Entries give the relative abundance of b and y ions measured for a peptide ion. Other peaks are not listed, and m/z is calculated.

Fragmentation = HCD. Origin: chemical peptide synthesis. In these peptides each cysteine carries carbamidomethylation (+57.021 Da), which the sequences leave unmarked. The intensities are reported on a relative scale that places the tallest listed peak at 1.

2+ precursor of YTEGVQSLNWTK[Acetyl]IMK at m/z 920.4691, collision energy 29
147.1128 : 0.24 (y1);
265.1183 : 0.50 (b2);
278.1533 : 0.46 (y2);
391.2374 : 0.29 (y3);
394.1609 : 0.05 (b3);
451.1823 : 0.42 (b4);
550.2507 : 0.20 (b5);
561.3429 : 0.41 (y4);
662.3906 : 0.49 (y5);
678.3093 : 0.04 (b6);
848.4698 : 0.42 (y6);
962.5128 : 0.75 (y7);
1075.5969 : 0.41 (y8);
1162.6289 : 1.00 (y9);
1290.6875 : 0.90 (y10);
1389.7559 : 0.14 (y11);
1446.7773 : 0.20 (y12);
1575.8199 : 0.05 (y13)

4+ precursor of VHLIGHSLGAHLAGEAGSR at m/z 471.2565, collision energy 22
237.1346 : 0.25 (b2);
319.1725 : 0.06 (y3);
324.1590 : 0.01 (y7^2);
329.1952 : 0.13 (b6^2);
350.2187 : 0.05 (b3);
372.7112 : 0.07 (b7^2);
374.8771 : 0.15 (b11^3);
380.7010 : 0.08 (y8^2);
390.2096 : 0.11 (y4);
412.5718 : 0.23 (b12^3);
436.2508 : 0.32 (b13^3);
449.2305 : 0.02 (y9^2);
454.9006 : 0.04 (y14^3);
455.2580 : 0.08 (b14^3);
473.9078 : 0.07 (y15^3);
493.2825 : 0.02 (b10^2);
498.2722 : 0.12 (b15^3);
511.6024 : 0.16 (y16^3);
513.2598 : 0.11 (y11^2);
519.2521 : 0.04 (y5);
520.3242 : 0.02 (b5);
521.9512 : 0.04 (b16^3);
549.2971 : 1.00 (y17^3);
561.8120 : 0.40 (b11^2);
569.8018 : 0.11 (y12^2);
576.2736 : 0.38 (y6);
594.9835 : 0.13 (y18^3);
613.3178 : 0.27 (y13^2);
618.3540 : 0.02 (b12^2);
647.3107 : 0.33 (y7);
710.3580 : 0.07 (y15^2);
760.3948 : 0.04 (y8);
985.5578 : 0.02 (b10)

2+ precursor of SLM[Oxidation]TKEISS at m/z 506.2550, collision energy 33
106.0499 : 0.64 (y1);
193.0819 : 1.00 (y2);
201.1234 : 0.81 (b2);
348.1588 : 0.15 (b3);
353.6756 : 0.07 (b6^2);
406.1969 : 0.08 (y7^2);
449.2065 : 0.14 (b4);
453.7337 : 0.06 (b8^2);
563.3035 : 0.18 (y5);
577.3014 : 0.12 (b5);
664.3512 : 0.36 (y6);
706.3440 : 0.96 (b6);
811.3866 : 0.78 (y7);
819.4280 : 0.26 (b7);
906.4601 : 0.06 (b8)

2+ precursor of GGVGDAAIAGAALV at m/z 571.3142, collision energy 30
118.0863 : 0.84 (y1);
214.1186 : 0.12 (b3);
231.1703 : 1.00 (y2);
271.1401 : 0.29 (b4);
302.2074 : 0.09 (y3);
386.1670 : 0.08 (b5);
457.2041 : 0.15 (b6);
501.3031 : 0.15 (y6);
528.2413 : 0.23 (b7);
641.3253 : 0.27 (b8);
712.3624 : 0.14 (b9);
769.3839 : 0.36 (b10);
840.4210 : 0.67 (b11);
911.4581 : 0.84 (b12);
1024.5422 : 0.11 (b13)

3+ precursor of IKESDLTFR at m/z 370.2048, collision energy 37
175.1190 : 0.81 (y1);
212.1212 : 0.02 (y3^2);
242.1863 : 0.11 (b2);
287.1476 : 0.06 (b5^2);
322.1874 : 0.80 (y2);
371.2289 : 0.10 (b3);
423.2350 : 1.00 (y3);
458.2609 : 0.03 (b4);
536.3191 : 0.17 (y4);
573.2878 : 0.11 (b5);
651.3461 : 0.02 (y5);
738.3781 : 0.07 (y6);
867.4207 : 0.06 (y7)

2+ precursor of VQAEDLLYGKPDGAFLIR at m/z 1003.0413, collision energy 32
175.1190 : 0.15 (y1);
228.1343 : 0.37 (b2);
288.2030 : 0.03 (y2);
299.1714 : 0.15 (b3);
401.2871 : 0.03 (y3);
428.2140 : 0.07 (b4);
543.2409 : 0.14 (b5);
548.3555 : 0.04 (y4);
618.8404 : 0.04 (y11^2);
656.3250 : 0.18 (b6);
675.3824 : 0.03 (y12^2);
676.4141 : 0.62 (y6);
731.9245 : 0.07 (y13^2);
769.4091 : 0.08 (b7);
789.4379 : 0.04 (y14^2);
791.4410 : 0.04 (y7);
853.9592 : 0.04 (y15^2);
888.4938 : 1.00 (y8);
889.4778 : 0.54 (y16^2);
932.4724 : 0.03 (b8);
953.5071 : 0.03 (y17^2);
989.4938 : 0.01 (b9);
1016.5887 : 0.15 (y9);
1073.6102 : 0.73 (y10);
1236.6736 : 0.64 (y11);
1329.6685 : 0.02 (b12);
1349.7576 : 0.28 (y12);
1462.8417 : 0.08 (y13);
1577.8687 : 0.06 (y14);
1706.9113 : 0.03 (y15);
1777.9484 : 0.07 (y16)

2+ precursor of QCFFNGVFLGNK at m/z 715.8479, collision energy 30
147.1128 : 0.22 (y1);
261.1557 : 0.31 (y2);
289.0965 : 0.53 (b2);
318.1772 : 1.00 (y3);
431.2613 : 0.68 (y4);
436.1649 : 0.22 (b3);
571.8033 : 0.01 (y10^2);
578.3297 : 0.93 (y5);
583.2333 : 0.04 (b4);
651.8186 : 0.01 (y11^2);
677.3981 : 0.17 (y6);
734.4196 : 0.86 (y7);
848.4625 : 0.88 (y8);
853.3661 : 0.02 (b7);
995.5309 : 0.63 (y9);
1142.5994 : 0.55 (y10);
1284.5830 : 0.01 (b11);
1302.6300 : 0.09 (y11)

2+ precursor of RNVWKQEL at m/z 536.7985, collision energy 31
132.1019 : 0.17 (y1);
261.1445 : 0.02 (y2);
271.1513 : 0.03 (b2);
370.2197 : 0.19 (b3);
389.2031 : 0.09 (y3);
406.7299 : 0.37 (b6^2);
471.2512 : 0.44 (b7^2);
517.2980 : 0.08 (y4);
556.2991 : 0.66 (b4);
684.3940 : 1.00 (b5);
812.4526 : 0.24 (b6)

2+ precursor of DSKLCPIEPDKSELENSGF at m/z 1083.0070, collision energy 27
310.1397 : 0.13 (y3);
331.1612 : 0.17 (b3);
424.1827 : 0.13 (y4);
444.2453 : 0.48 (b4);
553.2253 : 0.09 (y5);
604.2759 : 1.00 (b5);
666.3093 : 0.13 (y6);
750.3560 : 0.04 (b13^2);
806.8980 : 0.04 (b14^2);
814.4128 : 0.35 (b7);
871.4193 : 0.26 (b15^2);
928.4407 : 0.52 (b16^2);
943.4553 : 0.78 (b8);
971.9568 : 0.39 (b17^2);
981.9775 : 0.13 (y17^2);
1000.4675 : 0.39 (b18^2);
1010.4789 : 0.17 (y9);
1025.4935 : 0.43 (y18^2);
1155.5350 : 0.09 (b10);
1222.5586 : 0.52 (y11);
1351.6012 : 0.09 (y12);
1561.7380 : 0.17 (y14)

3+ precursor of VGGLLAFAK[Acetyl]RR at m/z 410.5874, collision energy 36
157.0972 : 0.13 (b2);
175.1190 : 0.28 (y1);
214.1186 : 0.06 (b3);
286.6850 : 0.03 (y4^2);
360.2192 : 0.06 (y5^2);
395.7378 : 0.14 (y6^2);
452.2798 : 0.25 (y7^2);
501.3256 : 0.01 (y3);
508.8218 : 0.07 (y8^2);
537.3326 : 0.23 (y9^2);
565.8433 : 1.00 (y10^2);
572.3627 : 0.04 (y4);
719.4311 : 0.06 (y5);
729.4294 : 0.03 (b8);
790.4683 : 0.11 (y6);
903.5523 : 0.03 (y7)